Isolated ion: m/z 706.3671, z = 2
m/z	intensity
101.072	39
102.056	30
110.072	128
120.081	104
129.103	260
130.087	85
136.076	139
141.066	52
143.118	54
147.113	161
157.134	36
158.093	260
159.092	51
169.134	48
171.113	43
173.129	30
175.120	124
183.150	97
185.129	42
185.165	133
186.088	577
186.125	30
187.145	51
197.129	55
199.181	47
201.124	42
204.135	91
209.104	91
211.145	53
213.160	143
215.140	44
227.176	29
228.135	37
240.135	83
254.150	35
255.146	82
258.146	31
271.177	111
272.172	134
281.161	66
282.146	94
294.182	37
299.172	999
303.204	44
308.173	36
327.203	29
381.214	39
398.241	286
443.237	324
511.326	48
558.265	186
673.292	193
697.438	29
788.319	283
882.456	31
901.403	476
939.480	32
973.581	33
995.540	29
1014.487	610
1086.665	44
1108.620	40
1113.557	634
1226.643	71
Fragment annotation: 157.134 -> int. AI-CO, 158.093 -> a2+, 175.120 -> y1+, 185.129 -> int. AI, 185.165 -> int. IV-CO, 186.088 -> b2+, 199.181 -> int. II-CO, 213.160 -> int. IV, 227.176 -> int. II, 255.146 -> y2-NH3+, 271.177 -> a3+, 272.172 -> y2+, 281.161 -> b3-H2O+, 282.146 -> b3-NH3+, 299.172 -> b3+, 381.214 -> b4-NH3+, 398.241 -> b4+, 443.237 -> y4+, 511.326 -> b5+, 558.265 -> y5+, 673.292 -> y6+, 788.319 -> y7+, 901.403 -> y8+, 1014.487 -> y9+, 1113.557 -> y10+, 1226.643 -> y11+
Interpretation: NAIVIIDN(deam)DGNPR (confidence 0.99)
Calculated monoisotopic mass: 1410.7103 Da
Mass error: +6.6 ppm
Bonds covered: 10 of 12

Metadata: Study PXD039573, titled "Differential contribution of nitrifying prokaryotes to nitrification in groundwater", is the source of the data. Conditions of this sample: material: groundwater filter biomass (0.2 µm); setting: karstic carbonate rock aquifer groundwater; extract: phenol-chloroform protein extract, in-gel tryptic digest. The peptides result from digestion with trypsin. The measurements used Q Exactive HF as the mass spectrometer and HCD for fragmentation.